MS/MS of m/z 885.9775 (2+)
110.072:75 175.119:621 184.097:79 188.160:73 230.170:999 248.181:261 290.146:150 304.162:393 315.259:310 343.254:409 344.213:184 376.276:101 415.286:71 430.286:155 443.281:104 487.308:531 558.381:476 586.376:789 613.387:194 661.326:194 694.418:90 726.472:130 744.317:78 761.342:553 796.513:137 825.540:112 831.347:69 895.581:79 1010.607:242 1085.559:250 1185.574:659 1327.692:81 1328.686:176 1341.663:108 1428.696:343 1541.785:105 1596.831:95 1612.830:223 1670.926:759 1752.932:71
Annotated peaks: 175.119 y1 +R; 290.146 y2 +D; 761.342 y5 +NK[+100.0160]E; 1185.574 y9; 1341.663 y11 +GV; 1428.696 y12 +S; 343.254 b1 +[+229.1629]-I; 430.286 b2 +S; 487.308 b3 +G; 586.376 b4 +V; 796.513 b6 +PI; 895.581 b7 +V; 1010.607 b8 +D; 1596.831 b12; 744.317 y5-NH3; 315.259 a1; 558.381 a4; 230.170 whole tag
Leading candidate: [+229.1629]-ISGVPIVDNK[+100.0160]EDR - highly likely, 85%
Modifications: a TMT 6/10/11-plex tag on the N-terminus and succinylation on K10
Molecular formula: C73[13C]4H128N19[15N]O27
Calculated mass: 1769.9362 Da
Backbone bonds with an ion: 9 of 12
Protein: Inosine-5'-monophosphate dehydrogenase (guaB, P65169)
Organism: Staphylococcus aureus
Measured neutral mass: 1769.940 Da
Order taken from the database: P5-I6, N9-E11

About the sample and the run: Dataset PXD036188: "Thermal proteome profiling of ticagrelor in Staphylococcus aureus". Organism: Staphylococcus aureus. The sample was digested using trypsin. MS used: Q Exactive.